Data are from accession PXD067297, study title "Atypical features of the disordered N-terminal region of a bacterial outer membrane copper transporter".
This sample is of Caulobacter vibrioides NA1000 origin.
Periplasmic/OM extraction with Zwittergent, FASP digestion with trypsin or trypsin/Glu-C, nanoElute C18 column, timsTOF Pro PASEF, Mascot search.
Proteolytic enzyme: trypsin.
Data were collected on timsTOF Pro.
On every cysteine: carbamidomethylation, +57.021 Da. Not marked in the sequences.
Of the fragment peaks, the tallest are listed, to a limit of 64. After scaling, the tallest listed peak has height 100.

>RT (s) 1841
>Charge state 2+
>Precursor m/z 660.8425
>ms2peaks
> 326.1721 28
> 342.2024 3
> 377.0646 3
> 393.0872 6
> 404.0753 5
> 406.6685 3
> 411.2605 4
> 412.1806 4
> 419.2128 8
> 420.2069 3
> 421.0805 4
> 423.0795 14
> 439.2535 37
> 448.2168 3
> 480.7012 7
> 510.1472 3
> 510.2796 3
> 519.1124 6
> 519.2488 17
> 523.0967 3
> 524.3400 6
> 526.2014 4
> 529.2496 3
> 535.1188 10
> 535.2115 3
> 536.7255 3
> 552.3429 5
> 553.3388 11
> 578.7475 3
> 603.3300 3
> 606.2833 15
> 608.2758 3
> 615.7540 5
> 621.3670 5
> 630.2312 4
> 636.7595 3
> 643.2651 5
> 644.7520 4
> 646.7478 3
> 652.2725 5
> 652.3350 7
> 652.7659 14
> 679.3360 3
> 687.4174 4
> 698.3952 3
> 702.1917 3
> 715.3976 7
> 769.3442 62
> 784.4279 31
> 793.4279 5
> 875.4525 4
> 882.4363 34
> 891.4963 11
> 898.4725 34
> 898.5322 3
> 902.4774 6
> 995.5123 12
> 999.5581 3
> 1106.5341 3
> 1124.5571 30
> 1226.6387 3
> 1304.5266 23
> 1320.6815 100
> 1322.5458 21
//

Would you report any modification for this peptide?
Negative.

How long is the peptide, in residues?
A total of 12 residues.

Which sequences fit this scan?
1) PVELLYSTGADR: 99%

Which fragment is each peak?
519.2488 = y5, 606.2833 = y6 +S, 769.3442 = y7 +Y, 882.4363 = y8 +L, 995.5123 = y9 +L, 1124.5571 = y10 +E, 326.1721 = b3 +PVE, 439.2535 = b4 +L, 552.3429 = b5 +L, 715.3976 = b6 +Y, 1106.5341 = y10-H2O, 784.4279 = b7-H2O, 411.2605 = a4, 524.3400 = a5, 652.3350 = precursor-NH3++, 1320.6815 = precursor, 342.2024 = VEL internal

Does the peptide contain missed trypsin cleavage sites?
Missed sites: 0.

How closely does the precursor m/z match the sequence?
The deviation from the calculated m/z of 660.8433 is -1.3 ppm.

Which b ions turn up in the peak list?
b3, b4, b5 and b6.

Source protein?
Outer membrane protein assembly factor BamD (bamD, Q9A6U9), residues 40 to 51.